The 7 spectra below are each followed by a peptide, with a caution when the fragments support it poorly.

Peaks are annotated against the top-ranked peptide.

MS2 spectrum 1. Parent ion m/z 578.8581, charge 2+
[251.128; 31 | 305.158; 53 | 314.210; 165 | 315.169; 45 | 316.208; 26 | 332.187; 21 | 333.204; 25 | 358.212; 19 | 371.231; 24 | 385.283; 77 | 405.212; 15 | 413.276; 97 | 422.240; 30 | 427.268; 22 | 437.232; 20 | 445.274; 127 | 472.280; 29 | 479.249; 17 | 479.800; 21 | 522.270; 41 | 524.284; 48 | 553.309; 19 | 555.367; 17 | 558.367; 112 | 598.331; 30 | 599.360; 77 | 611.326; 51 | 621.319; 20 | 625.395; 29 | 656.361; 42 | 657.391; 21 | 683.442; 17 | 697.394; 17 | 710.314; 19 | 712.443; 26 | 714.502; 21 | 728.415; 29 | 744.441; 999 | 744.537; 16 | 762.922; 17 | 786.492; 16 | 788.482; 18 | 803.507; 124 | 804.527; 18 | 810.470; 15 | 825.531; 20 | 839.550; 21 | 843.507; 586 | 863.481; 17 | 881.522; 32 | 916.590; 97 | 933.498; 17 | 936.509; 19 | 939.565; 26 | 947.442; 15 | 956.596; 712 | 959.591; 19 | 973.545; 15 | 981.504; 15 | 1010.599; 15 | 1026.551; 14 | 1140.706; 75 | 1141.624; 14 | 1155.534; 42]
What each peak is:
332.19,y3 +GQK
445.27,y4 +I
558.37,y5 +I
744.44,y6 +W
843.51,y7 +V
956.60,y8 +L
314.21,b3 +SLL
413.28,b4 +V
599.36,b5 +W
712.44,b6 +I
825.53,b7 +I
1010.60,b9 +GQ
315.17,y3-NH3
427.27,y4-H2O
939.57,y8-NH3
385.28,a4
Interpretation: SLLVWIIGQK
Match confidence: 99%
Formula: C56H93N13O13
Calculated monoisotopic mass: 1155.7016 Da
Precursor mass error: +0.1 ppm
Bonds covered: 7 of 9
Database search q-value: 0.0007
Protein: AP-5 complex subunit mu-1 (Ap5m1, Q8BJ63)
Species: Mus musculus

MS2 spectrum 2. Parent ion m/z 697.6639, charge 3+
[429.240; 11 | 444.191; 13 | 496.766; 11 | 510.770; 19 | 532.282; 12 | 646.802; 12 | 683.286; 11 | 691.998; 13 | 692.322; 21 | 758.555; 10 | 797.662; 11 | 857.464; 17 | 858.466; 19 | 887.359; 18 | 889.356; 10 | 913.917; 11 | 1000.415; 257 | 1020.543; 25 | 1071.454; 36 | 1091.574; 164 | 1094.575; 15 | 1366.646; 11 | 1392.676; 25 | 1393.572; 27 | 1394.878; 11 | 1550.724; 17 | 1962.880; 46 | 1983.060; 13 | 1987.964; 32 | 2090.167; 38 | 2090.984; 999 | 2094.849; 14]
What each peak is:
887.36,y6
444.19,y6(2+)
1000.42,y7 +P(ox)
1071.45,y8 +A
1962.88,y15
857.46,b7
429.24,b7(2+)
1020.54,b8 +Y
510.77,b8(2+)
1091.57,b9 +A
1550.72,b12 +P(ox)WC(cam)
692.00,precursor-NH3(3+)
2090.98,precursor
858.47,b7 isotope
Interpretation: KHTLVMFYAP(ox)WC(cam)PHC(cam)K
Match confidence: 85%
Formula: C96H139N25O22S3
Calculated monoisotopic mass: 2089.9689 Da
Precursor mass error: +0.5 ppm
Bonds covered: 6 of 15
Protein: Protein disulfide-isomerase A5 (Pdia5, Q921X9)
Species: Mus musculus

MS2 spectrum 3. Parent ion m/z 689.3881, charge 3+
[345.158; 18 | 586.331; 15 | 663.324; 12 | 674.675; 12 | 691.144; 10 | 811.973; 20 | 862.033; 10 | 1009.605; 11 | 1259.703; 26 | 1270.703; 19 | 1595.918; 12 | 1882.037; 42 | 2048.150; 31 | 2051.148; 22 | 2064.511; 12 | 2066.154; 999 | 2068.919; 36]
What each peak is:
1259.70,y10
811.97,y13(2+) +LIH
1882.04,y15 +C(cam)V
345.16,b3 +ALC(cam)
586.33,b10(2+)
1270.70,b11 +V
2066.15,precursor
Interpretation: ALC(cam)VLIHHNLVLYHVHK
Match confidence: 90%
Formula: C96H152N28O21S
Calculated monoisotopic mass: 2065.1408 Da
Precursor mass error: +0.8 ppm
Bonds covered: 6 of 16
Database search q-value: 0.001
Protein: DNA-directed RNA polymerase III subunit RPC3 (Polr3c, Q9D483)
Species: Mus musculus

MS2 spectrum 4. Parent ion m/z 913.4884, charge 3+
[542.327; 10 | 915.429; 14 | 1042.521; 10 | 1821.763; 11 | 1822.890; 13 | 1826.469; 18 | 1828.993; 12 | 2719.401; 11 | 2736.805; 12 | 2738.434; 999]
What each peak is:
1042.52,y20(2+)
542.33,b6
2738.43,precursor
Interpretation: KATAAVIFLHGLGDTGHGWAEAFAGIK
Match confidence: 60%

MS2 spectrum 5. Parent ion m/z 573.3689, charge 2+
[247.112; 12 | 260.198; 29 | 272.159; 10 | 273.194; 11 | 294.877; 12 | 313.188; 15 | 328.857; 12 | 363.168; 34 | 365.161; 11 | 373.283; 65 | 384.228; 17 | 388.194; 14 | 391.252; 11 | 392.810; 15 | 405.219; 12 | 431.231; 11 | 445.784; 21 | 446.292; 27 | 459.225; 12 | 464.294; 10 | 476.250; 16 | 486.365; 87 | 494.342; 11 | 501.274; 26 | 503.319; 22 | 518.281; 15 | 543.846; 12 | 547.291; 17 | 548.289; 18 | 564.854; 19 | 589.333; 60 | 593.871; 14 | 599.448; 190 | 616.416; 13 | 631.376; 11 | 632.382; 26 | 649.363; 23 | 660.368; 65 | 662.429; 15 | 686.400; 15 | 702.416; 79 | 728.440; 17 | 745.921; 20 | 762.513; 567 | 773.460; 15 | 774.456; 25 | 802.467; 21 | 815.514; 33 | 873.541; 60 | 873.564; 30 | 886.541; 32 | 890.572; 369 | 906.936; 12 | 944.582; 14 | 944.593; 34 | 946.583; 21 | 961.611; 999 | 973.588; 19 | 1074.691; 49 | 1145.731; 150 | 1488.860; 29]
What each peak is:
260.20,y2 +LK
373.28,y3 +L
486.37,y4 +L
599.45,y5 +L
762.51,y6 +Y
890.57,y7 +Q
445.78,y7(2+)
961.61,y8 +A
1074.69,y9 +L
384.23,b4
547.29,b5 +Y
660.37,b6 +L
773.46,b7 +L
886.54,b8 +L
873.54,y7-NH3
944.58,y8-NH3
632.38,a6
564.85,precursor-NH3(2+)
1145.73,precursor
313.19,LAQ internal
363.17,AQY internal
476.25,LAQY internal
Interpretation: ALAQYLLLLK
Match confidence: 99%
Formula: C56H96N12O13
Calculated monoisotopic mass: 1144.7220 Da
Precursor mass error: +1.1 ppm
Bonds covered: 8 of 9
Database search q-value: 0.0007
Protein: Peroxisomal membrane protein 2 (Pxmp2, P42925)
Species: Mus musculus

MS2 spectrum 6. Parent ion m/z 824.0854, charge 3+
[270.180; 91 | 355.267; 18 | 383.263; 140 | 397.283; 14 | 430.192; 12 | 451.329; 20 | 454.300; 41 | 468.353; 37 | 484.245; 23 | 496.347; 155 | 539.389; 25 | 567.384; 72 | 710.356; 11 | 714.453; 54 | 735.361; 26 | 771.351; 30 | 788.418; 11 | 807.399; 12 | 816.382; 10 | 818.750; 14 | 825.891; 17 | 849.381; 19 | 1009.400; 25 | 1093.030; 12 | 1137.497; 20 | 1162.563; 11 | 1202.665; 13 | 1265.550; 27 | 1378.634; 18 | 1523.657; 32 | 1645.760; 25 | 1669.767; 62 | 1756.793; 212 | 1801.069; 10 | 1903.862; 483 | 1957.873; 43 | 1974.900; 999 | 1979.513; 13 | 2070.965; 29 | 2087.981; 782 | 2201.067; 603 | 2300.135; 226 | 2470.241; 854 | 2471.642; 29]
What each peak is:
484.25,y4
849.38,y7 +SYD
1009.40,y8 +C(cam)
1137.50,y9 +K
1265.55,y10 +Q
1378.63,y11 +L
771.35,y12(2+) +Y
1669.77,y13 +Q
1756.79,y14 +S
1903.86,y15 +F
1974.90,y16 +A
2087.98,y17 +I
2201.07,y18 +L
2300.14,y19 +V
270.18,b3 +GLV
383.26,b4 +L
496.35,b5 +I
567.38,b6 +A
714.45,b7 +F
1162.56,b20(2+)
1957.87,y16-NH3
2070.97,y17-NH3
355.27,a4
468.35,a5
539.39,a6
2470.24,precursor
397.28,VLIA internal
Interpretation: GLVLIAFSQYLQKC(cam)SYDEHAK
Match confidence: 99%
Formula: C112H172N28O33S
Calculated monoisotopic mass: 2469.2362 Da
Precursor mass error: -0.8 ppm
Bonds covered: 15 of 20
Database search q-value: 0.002
Protein: Albumin (Alb, P07724)
Species: Mus musculus

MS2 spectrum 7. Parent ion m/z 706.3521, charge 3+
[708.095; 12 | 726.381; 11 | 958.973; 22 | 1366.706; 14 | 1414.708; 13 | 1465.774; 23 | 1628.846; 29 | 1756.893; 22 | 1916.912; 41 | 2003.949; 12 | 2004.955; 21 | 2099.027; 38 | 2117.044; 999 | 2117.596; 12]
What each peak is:
726.38,y6
1366.71,y11
1465.77,y12 +V
1628.85,y13 +Y
1756.89,y14 +Q
1916.91,y15 +C(cam)
958.97,y15(2+)
2003.95,y16 +S
2117.04,precursor
2004.96,y16 isotope
Interpretation: LSC(cam)QYVFHVAWHSQINK
Match confidence: 90%
Formula: C97H141N27O25S
Calculated monoisotopic mass: 2116.0313 Da
Precursor mass error: +1.5 ppm
Bonds covered: 7 of 16
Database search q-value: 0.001
Protein: Protein mono-ADP-ribosyltransferase PARP9 (Parp9, Q8CAS9)
Species: Mus musculus

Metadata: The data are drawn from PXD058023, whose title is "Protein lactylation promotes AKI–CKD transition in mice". The sample analysed here came from Mus musculus. The proteins were cleaved with trypsin. Acquisition instrument: timsTOF Pro. Multiply charged fragments may be listed at their singly charged m/z, since the data were charge-deconvoluted.